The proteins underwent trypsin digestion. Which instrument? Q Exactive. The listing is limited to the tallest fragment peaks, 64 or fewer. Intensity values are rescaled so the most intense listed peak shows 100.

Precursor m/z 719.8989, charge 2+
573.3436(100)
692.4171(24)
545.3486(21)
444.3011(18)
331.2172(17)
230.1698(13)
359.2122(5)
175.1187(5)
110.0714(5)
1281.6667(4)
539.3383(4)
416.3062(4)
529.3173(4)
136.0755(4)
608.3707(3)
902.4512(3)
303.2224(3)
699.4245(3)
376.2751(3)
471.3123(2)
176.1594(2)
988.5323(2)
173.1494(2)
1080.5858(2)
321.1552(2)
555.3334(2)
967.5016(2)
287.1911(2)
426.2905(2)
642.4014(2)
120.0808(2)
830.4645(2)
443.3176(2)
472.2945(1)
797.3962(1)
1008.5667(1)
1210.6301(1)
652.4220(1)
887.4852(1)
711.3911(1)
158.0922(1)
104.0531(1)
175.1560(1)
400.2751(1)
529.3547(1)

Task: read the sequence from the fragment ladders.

Precursor record: m/z 719.8989 | charge 2+ | neutral mass 1437.783 Da.

The y series is read from the C-terminus and starts from water plus a proton (19.018):
y1 175.1187: +156.1009 = R
y ion 797.3962: +622.2775 = an unresolved gap
y ion 967.5016: +170.1054 = perhaps A + V, or G + L/I (order unknown)
y ion 1080.5858: +113.0842 = L/I
Remainder from the last y ion to MH+: 358.20 = E with the terminal +229.16

b series, reading in from the N-terminus, initial value a proton (1.007):
b1 359.2122: +358.2049 = E with the terminal +229.16
b2 472.2945: +113.0823 = L/I
b3 529.3173: +57.0228 = G
b4 642.4014: +113.0841 = L/I
b5 699.4245: +57.0231 = G
b6 830.4645: +131.0400 = M
b7 887.4852: +57.0207 = G
b8 988.5323: +101.0471 = T
The gap from the last b ion to the whole peptide (MH+, less water) is 432.25, which corresponds to an unresolved gap

Given the precursor mass, the b ion at 988.5323 and the y ion at 175.1187 break bonds that are 276.15 apart: perhaps L/I + Y (order unknown)

These steps get as far as [TMT6plex]-ELGLGMGT<gap 276.15>R, leaving the gaps open. Read L as L or I.

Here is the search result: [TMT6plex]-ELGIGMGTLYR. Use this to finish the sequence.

276.15: LY, 276.147 by calculation
Peptide mass: 1437.785 Da (calculated).

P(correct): 99%
What each peak is: imm M at 104.05; imm Y at 136.08; y1-NH3 at 158.09; y1 at 175.12; intact tag at 230.17; y2-NH3 at 321.16; a1 at 331.22; b1 at 359.21; a2 at 444.30; b2 at 472.29; b3 at 529.32; b4 at 642.40; b5 at 699.42; p-NH3^2 at 711.39; y7 at 797.40; b6 at 830.46; b7 at 887.49; y9 at 967.50; b8 at 988.53; y10 at 1080.59